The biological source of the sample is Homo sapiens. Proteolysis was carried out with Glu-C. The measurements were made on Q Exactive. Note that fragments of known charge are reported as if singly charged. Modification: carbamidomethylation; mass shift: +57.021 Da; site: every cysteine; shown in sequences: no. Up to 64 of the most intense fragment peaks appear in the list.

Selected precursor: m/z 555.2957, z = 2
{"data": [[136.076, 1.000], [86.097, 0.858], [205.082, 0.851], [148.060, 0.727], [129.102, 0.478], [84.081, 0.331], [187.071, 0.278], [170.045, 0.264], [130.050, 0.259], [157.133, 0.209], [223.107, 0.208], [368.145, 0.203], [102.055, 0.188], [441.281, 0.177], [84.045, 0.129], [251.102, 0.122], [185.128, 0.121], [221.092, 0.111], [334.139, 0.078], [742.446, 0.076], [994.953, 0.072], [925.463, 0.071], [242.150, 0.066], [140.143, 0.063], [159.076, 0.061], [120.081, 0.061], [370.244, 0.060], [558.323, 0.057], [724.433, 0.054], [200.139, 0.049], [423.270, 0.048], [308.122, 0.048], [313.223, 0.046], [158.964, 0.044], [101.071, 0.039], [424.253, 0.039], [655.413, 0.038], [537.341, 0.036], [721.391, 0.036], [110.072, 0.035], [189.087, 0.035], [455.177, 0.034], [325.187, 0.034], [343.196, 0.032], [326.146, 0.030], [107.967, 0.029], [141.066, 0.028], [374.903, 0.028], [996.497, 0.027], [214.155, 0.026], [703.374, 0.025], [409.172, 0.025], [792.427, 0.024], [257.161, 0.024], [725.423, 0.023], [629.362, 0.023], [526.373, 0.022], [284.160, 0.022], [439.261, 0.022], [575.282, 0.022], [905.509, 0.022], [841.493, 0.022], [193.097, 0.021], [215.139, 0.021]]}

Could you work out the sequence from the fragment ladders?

Precursor m/z 555.2957 at 2+ works out to 1108.577 Da neutral mass.

Stepping through the y ions from the C-terminus, beginning from water plus a proton (19.018):
y1 148.060: +129.042 = E
y2 205.082: +57.022 = G
y3 368.145: +163.063 = Y
y4 455.177: +87.032 = S
y 925.463: +470.286 = residues not identified by this step
y 996.497: +71.034 = A
Step from the final y ion to the whole peptide (MH+): 113.09 = L/I

b ions in order from the N-terminus, measured from a proton (1.007):
b2 185.128: +184.121 = tentatively A + L/I, order unknown
b3 313.223: +128.095 = K
b4 441.281: +128.058 = Q
b6 655.413: +214.132 = tentatively L/I + T, order unknown
b7 742.446: +87.033 = S
b8 905.509: +163.063 = Y
MH+ - H2O - last b ion: 186.06 = tentatively W, or A + D, or E + G, order unknown

Sequence with mass gaps: LAKQ<gap 214.132>SYGE. Each L may be isoleucine.

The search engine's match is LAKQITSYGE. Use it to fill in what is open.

214.132 Da is IT, whose residues add up to 214.132.
Calculated mass 1108.576 Da; observed 1108.577 Da.

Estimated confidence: 99%
Ion assignments: 84.045 [immonium E-H2O], 84.081 [immonium K-NH3], 86.097 [immonium L/I], 101.071 [immonium Q], 102.055 [immonium E], 130.050 [y1-H2O], 136.076 [immonium Y], 148.060 [y1], 157.133 [a2], 185.128 [b2], 187.071 [y2-H2O], 189.087 [int(TS)], 193.097 [int(YG-CO)], 200.139 [int(AK)], 205.082 [y2], 214.155 [int(QI-CO)], 215.139 [int(IT)], 221.092 [int(YG)], 223.107 [int(SY-CO)], 242.150 [int(QI)], 251.102 [int(SY)], 257.161 [int(KQ)], 308.122 [int(SYG)], 313.223 [b3], 325.187 [int(QIT-H2O)], 343.196 [int(QIT)], 368.145 [y3], 370.244 [int(KQI)], 409.172 [int(TSYG)], 423.270 [b4-H2O], 424.253 [b4-NH3], 441.281 [b4], 455.177 [y4], 537.341 [b5-NH3], 655.413 [b6], 724.433 [b7-H2O], 725.423 [b7-NH3], 742.446 [b7], 905.509 [b8], 925.463 [y8], 996.497 [y9]